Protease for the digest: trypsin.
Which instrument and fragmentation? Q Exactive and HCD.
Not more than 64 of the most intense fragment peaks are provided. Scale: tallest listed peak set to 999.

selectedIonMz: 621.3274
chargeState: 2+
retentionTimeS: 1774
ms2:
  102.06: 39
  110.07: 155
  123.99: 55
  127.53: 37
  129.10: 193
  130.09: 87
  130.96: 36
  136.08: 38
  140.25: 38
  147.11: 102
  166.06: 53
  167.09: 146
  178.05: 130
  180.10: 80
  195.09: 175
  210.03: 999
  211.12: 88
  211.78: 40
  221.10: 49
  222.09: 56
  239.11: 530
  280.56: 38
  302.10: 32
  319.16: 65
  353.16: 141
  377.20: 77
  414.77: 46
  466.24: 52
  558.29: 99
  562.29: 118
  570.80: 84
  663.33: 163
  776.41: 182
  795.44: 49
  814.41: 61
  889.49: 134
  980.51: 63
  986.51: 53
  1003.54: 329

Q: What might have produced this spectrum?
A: THNLLTGQTEK
Match confidence: secure

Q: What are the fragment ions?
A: 102.06 -> imm(E), 110.07 -> imm(H), 129.10 -> y1-H2O, 130.09 -> y1-NH3, 147.11 -> y1, 211.12 -> a2, 221.10 -> b2-H2O, 239.11 -> b2, 353.16 -> b3, 377.20 -> y3, 466.24 -> b4, 562.29 -> y5, 570.80 -> y10++, 663.33 -> y6, 776.41 -> y7, 889.49 -> y8, 986.51 -> y9-NH3, 1003.54 -> y9

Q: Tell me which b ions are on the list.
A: b2, b3 and b4.

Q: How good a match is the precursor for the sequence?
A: The m/z should be 621.3279 in theory, so the error is -0.7 ppm.

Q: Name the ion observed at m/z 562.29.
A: The peak at m/z 562.29 belongs to y5, i.e. the last 5 residues (GQTEK), charge 1+.